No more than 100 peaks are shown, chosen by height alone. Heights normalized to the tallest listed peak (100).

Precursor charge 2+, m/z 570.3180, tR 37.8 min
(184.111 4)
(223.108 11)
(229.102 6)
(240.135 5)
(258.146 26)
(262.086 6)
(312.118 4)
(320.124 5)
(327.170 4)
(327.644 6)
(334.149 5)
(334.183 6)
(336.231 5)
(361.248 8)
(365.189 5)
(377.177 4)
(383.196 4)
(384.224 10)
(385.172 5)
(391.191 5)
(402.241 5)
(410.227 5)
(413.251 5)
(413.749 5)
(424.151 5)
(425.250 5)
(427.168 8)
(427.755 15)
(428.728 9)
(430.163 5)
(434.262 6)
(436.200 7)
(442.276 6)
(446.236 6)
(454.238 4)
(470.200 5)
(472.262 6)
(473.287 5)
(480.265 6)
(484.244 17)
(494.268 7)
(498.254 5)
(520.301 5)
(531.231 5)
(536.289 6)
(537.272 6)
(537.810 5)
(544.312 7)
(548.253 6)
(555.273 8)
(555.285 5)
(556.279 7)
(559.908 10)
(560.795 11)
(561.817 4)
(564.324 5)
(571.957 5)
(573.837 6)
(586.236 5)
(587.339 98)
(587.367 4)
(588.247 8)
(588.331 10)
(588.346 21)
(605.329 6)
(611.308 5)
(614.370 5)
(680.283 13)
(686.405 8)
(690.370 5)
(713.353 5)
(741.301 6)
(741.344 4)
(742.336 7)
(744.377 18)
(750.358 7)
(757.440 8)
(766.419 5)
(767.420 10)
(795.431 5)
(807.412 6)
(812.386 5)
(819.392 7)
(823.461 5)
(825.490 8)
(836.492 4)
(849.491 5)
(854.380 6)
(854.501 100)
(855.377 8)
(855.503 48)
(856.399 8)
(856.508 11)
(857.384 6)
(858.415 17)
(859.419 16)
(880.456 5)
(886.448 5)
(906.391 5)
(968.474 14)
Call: [Carbamidomethyl]-EVPAVPETLK (confidence 0.70); none of these (confidence 0.30)
Precursor neutral mass: 1138.621 Da
Annotation: 258.146 a2, 361.248 y3, 365.189 b3-H2O, 383.196 b3, 427.755 y8²⁺, 454.238 b4, 494.268 internal-PAVPE, 561.817 parent-NH3²⁺, 587.339 y5, 686.405 y6, 757.440 y7, 836.492 y8-H2O, 854.501 y8, 855.503 y8 M+1, 856.508 y8 M+2, 880.456 b8

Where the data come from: The biological material was derived from Homo sapiens. Sample details: strain: FreeStyle 293-F; material: cells; treatment: glucagon (1-29); dose: 1 µM; time: 10 min. Peptides were generated by digestion with trypsin.